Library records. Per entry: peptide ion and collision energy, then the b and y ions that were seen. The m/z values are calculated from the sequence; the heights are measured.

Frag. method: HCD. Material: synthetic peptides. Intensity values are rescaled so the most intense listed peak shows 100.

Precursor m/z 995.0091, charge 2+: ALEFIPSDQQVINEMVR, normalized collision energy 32
175.1190=7 (y1),
185.1284=36 (b2),
314.1711=51 (b3),
405.2278=4 (y3),
461.2395=30 (b4),
648.3134=4 (y5),
708.3510=19 (y12++),
761.3975=9 (y6),
860.4658=10 (y7),
988.5244=3 (y8),
1116.5830=13 (y9),
1415.6947=100 (y12),
1528.7788=3 (y13)

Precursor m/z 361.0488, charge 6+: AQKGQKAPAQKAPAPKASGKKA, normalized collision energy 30
200.1030=24 (b2),
218.1499=36 (y2),
245.6528=5 (y5++),
262.8326=12 (y8+++),
281.1714=12 (y6++),
318.8625=33 (y10+++),
321.1901=3 (b6++),
328.1979=12 (b3),
342.5416=4 (y11+++),
345.2189=15 (y7++),
346.2449=4 (y3),
356.7086=11 (b7++),
379.5560=5 (b11+++),
385.2194=27 (b4),
393.7452=100 (y8++),
403.2664=3 (y4),
405.2350=12 (b8++),
429.2638=23 (y9++),
440.7536=6 (b9++),
451.6051=4 (y14+++),
477.7902=59 (y10++),
483.9561=14 (y15+++),
490.2984=28 (y5),
513.3087=22 (y11++),
561.3355=50 (y6),
577.3562=7 (y12++),
641.3729=7 (b6),
641.3855=7 (y13++),
676.9041=4 (y14++),
689.4304=14 (y7),
712.4100=5 (b7),
786.4832=44 (y8),
809.4628=5 (b8),
857.5203=6 (y9),
954.5731=7 (y10),
1025.6102=4 (y11)

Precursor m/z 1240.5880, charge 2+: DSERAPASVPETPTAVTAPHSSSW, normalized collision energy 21
559.2471=1 (b5),
603.2521=1 (y5),
700.3049=3 (y6),
727.3369=1 (b7),
771.3420=1 (y7),
814.3690=1 (b8),
872.3897=1 (y8),
913.4374=3 (b9),
971.4581=1 (y9),
1007.9951=1 (b20++),
1042.4952=1 (y10),
1051.5111=1 (b21++),
1075.0372=1 (y21++),
1095.0271=1 (b22++),
1138.5431=1 (b23++),
1139.5327=1 (b11),
1139.5586=1 (y22++),
1183.0746=1 (y23++),
1240.5804=100 (b12),
1240.5957=100 (y12),
1567.7388=1 (y15)

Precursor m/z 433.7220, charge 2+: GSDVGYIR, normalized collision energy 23
145.0608=10 (b2),
175.1190=6 (y1),
260.0877=27 (b3),
288.2030=6 (y2),
304.1818=1 (y5++),
359.1561=10 (b4),
361.6952=2 (y6++),
405.2112=5 (y7++),
451.2664=11 (y3),
508.2878=100 (y4),
607.3562=24 (y5),
722.3832=25 (y6)

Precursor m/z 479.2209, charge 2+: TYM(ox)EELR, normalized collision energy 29
175.1190=10 (y1),
265.1183=23 (b2),
288.2030=14 (y2),
347.1654=11 (y5++),
412.1537=3 (b3),
417.2456=10 (y3),
428.6971=31 (y6++),
541.1963=1 (b4),
546.2882=37 (y4),
693.3236=100 (y5),
856.3869=7 (y6)

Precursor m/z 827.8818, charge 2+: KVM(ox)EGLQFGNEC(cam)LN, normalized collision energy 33
133.0608=74 (y1),
228.1707=11 (b2),
246.1448=40 (y2),
375.2061=22 (b3),
401.7100=10 (b7++),
406.1755=27 (y3),
475.2442=6 (b8++),
503.7549=10 (b9++),
504.2487=26 (b4),
561.2701=19 (b5),
625.2977=85 (b11++),
674.3542=66 (b6),
706.2825=7 (y6),
802.4128=100 (b7),
853.3509=10 (y7),
949.4811=44 (b8),
1006.5026=24 (b9),
1120.5455=17 (b10),
1249.5881=21 (b11),
1409.6188=9 (b12)

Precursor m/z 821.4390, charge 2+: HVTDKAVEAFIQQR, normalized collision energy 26
175.1190=10 (y1),
237.1346=100 (b2),
431.2361=7 (y3),
453.2092=36 (b4),
544.3202=7 (y4),
581.3042=24 (b5),
652.3413=20 (b6),
691.3886=8 (y5),
703.3754=36 (y12++),
751.4097=28 (b7),
752.9095=29 (y13++),
762.4257=23 (y6),
880.4523=8 (b8),
891.4683=40 (y7),
951.4894=10 (b9),
990.5367=30 (y8),
1061.5739=49 (y9),
1189.6688=33 (y10),
1405.7434=83 (y12)

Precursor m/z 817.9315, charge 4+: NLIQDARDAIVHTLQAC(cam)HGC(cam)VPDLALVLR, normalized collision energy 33
175.1190=16 (y1),
228.1343=35 (b2),
341.2183=13 (b3),
387.2714=5 (y3),
448.7818=23 (y8++),
469.2769=3 (b4),
499.2567=11 (b9++),
500.3555=7 (y4),
555.7988=3 (b10++),
571.3926=11 (y5),
673.8624=14 (b12++),
675.3715=11 (y12++),
684.4767=20 (y6),
686.3497=6 (b18+++),
687.3558=18 (y18+++),
705.3569=12 (b19+++),
724.3862=10 (b13++),
755.3868=4 (y13++),
758.7004=24 (b20+++),
790.9055=8 (y14++),
791.7232=13 (b21+++),
799.5036=3 (y7),
844.9576=6 (b15++),
862.4164=4 (b23+++),
880.4761=7 (b16++),
895.8074=6 (y24+++),
896.5564=100 (y8),
911.4767=16 (y16++),
926.4690=9 (b8),
960.4915=9 (b17++),
962.0006=23 (y17++),
976.8359=8 (y26+++),
995.6248=8 (y9),
997.5061=12 (b9),
1014.5306=14 (y27+++),
1030.5300=16 (y18++),
1057.5316=4 (b19++),
1110.5902=16 (b10),
1155.6554=7 (y10),
1209.6586=25 (b11),
1212.6769=15 (y11)

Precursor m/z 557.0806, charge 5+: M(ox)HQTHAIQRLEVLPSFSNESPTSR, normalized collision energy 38
175.1190=15 (y1),
230.6293=24 (y4++),
262.1510=7 (y2),
274.1454=3 (y5++),
285.1016=11 (b2),
326.1370=4 (b5++),
361.6556=3 (b6++),
363.1987=21 (y3),
413.1602=6 (b3),
454.5630=11 (b11+++),
460.2514=100 (y4),
487.5858=13 (b12+++),
514.2078=3 (b4),
525.2805=10 (b13+++),
547.2834=44 (y5),
557.6313=2 (b14+++),
560.2775=3 (b9++),
616.8195=5 (b10++),
651.2668=2 (b5),
676.3260=12 (y6),
681.3408=42 (b11++),
730.8750=54 (b12++),
787.4170=37 (b13++),
790.3690=7 (y7),
835.3879=1 (b7),
835.9434=1 (b14++),
877.4010=3 (y8),
879.4594=6 (b15++)

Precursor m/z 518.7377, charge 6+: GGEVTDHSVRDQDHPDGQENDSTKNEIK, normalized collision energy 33
115.0502=69 (b2),
147.1128=100 (y1),
244.0928=51 (b3),
260.1969=95 (y2),
316.1923=6 (y5++),
343.1612=5 (b4),
366.7162=16 (y6++),
389.2395=4 (y3),
410.2322=59 (y7++),
467.7456=13 (y8++),
503.2824=34 (y4),
524.7671=19 (y9++),
525.5813=91 (y14+++),
571.2676=4 (y15+++),
577.2653=22 (b11++),
589.2884=14 (y10++),
601.5945=7 (b17+++),
631.3774=30 (y5),
644.2806=20 (b18+++),
653.3177=11 (y11++),
681.8284=35 (y12++),
698.8080=19 (b13++),
732.4250=28 (y6),
739.3419=30 (y13++),
767.3375=6 (b14++),
787.8683=20 (y14++),
819.4570=21 (y7),
934.4840=12 (y8),
1048.5270=5 (y9),
1153.5232=6 (b11),
1177.5696=8 (y10)